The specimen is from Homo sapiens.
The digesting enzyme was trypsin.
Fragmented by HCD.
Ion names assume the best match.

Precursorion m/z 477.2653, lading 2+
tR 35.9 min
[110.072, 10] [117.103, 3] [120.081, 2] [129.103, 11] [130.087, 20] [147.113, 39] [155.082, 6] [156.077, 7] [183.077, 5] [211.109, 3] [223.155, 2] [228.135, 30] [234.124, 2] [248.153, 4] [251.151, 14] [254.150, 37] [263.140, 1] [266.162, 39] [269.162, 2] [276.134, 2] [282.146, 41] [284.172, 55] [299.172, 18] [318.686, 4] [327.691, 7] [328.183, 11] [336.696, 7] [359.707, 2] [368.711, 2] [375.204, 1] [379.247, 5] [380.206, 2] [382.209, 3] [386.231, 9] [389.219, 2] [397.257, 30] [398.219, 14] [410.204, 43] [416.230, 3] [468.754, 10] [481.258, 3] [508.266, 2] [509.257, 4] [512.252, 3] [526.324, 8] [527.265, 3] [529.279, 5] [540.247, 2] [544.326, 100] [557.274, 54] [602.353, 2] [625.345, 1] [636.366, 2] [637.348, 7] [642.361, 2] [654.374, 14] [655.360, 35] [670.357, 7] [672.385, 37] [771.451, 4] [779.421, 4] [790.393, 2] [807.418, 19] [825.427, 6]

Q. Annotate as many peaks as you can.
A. y1 +K at 147.113, y2 +H at 284.172, y3 +I at 397.257, y4 +F at 544.326, y5 +Q at 672.385, y5²⁺ at 336.696, y6 +V at 771.451, y6²⁺ at 386.231, b2 +[-17.0265]-QA at 183.077, b3 +V at 282.146, b4 +Q at 410.204, b5 +F at 557.274, b6 +I at 670.357, b7 +H at 807.418, y1-H2O at 129.103, y1-NH3 at 130.087, y2-H2O at 266.162, y3-H2O at 379.247, y5-NH3 at 655.360, y5-NH3²⁺ at 328.183, b5-NH3 at 540.247, b7-NH3 at 790.393, a2 at 155.082, a3 at 254.150, a4 at 382.209, a5 at 529.279, a6 at 642.361, a7 at 779.421, precursor-NH3²⁺ at 468.754, internal-IH-CO at 223.155, internal-VQ at 228.135, internal-IH at 251.151, internal-QF at 276.134, internal-AVQ at 299.172, internal-VQF at 375.204, internal-QFI at 389.219, internal-FIH at 398.219, immonium H at 110.072, immonium F at 120.081

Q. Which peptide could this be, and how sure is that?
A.
* [-17.0265]-QAVQFIHK	99%

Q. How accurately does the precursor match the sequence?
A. Calculated m/z: 477.2638; error: +3.1 ppm.

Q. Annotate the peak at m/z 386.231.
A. Assignment for m/z 386.231: y6²⁺, i.e. the last 6 residues (VQFIHK), charge 2+.

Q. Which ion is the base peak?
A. The peak at m/z 544.326 is the ion y4, which here means the last 4 residues (FIHK), charge 1+.

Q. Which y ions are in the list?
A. y1, y2, y3, y4, y5 and y6.